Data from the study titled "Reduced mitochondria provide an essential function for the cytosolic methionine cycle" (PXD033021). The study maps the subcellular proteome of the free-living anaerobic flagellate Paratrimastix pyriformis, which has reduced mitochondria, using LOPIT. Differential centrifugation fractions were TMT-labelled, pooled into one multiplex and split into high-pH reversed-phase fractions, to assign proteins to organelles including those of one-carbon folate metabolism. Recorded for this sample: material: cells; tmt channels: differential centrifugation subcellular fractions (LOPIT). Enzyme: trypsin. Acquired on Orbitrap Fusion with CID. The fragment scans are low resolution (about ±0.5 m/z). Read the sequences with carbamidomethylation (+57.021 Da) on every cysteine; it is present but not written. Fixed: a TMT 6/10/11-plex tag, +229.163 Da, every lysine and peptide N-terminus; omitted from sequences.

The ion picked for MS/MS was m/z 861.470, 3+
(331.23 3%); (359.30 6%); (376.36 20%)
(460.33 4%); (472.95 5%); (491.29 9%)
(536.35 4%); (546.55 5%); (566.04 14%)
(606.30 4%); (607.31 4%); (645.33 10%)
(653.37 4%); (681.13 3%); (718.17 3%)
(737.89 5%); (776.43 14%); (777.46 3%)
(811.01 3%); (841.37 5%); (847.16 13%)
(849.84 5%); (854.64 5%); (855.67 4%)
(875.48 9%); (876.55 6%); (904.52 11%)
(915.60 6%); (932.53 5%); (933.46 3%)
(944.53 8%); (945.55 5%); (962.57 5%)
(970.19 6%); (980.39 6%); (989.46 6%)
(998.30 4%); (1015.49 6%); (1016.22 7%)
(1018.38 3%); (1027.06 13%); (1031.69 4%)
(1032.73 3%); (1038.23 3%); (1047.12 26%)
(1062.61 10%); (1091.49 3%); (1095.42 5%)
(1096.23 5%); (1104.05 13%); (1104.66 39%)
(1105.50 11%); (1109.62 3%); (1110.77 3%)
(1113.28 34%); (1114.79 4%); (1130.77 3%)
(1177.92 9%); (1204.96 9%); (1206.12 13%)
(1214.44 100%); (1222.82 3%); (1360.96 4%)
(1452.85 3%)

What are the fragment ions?
y1 376.36, y2 491.29, y3 606.30, y6 932.53, y7 1031.69, y8 1130.77, y8++ 566.04, y10++ 681.13, y12++ 811.01, b2 460.33, b4 645.33, b5 776.43, b7 962.57, b8 1109.62, b11 1452.85, y6-NH3 915.60, b7-H2O 944.53, b8-H2O 1091.49, b10-H2O++ 653.37, a1 331.23, y5 or b6 875.48, b5 isotope 777.46, y6 isotope 933.46

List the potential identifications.
ETANMVSFLTEVVGIRDDK
Probability correct: 99%